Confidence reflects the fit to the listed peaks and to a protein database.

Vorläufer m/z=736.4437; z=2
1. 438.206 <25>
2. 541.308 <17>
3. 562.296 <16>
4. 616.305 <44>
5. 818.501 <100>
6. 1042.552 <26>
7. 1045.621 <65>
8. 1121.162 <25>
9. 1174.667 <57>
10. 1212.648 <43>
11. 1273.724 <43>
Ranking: {"VVVENISSALSILK": "90%"}
PTMs: none
Chemical formula: C66H118N16O21
Calculated mass: 1470.8657 Da
Error: +4.8 ppm
Share of listed intensity explained: 61%
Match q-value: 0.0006
Precursor neutral mass: 1470.873 Da
Peak identities:
818.501,y8
1045.621,y10
1174.667,y11
1273.724,y12
541.308,b5

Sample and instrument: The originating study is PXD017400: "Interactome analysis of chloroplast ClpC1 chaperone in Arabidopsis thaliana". Sample organism: Arabidopsis thaliana. The proteins underwent trypsin digestion. The instrument in this experiment was Q Exactive.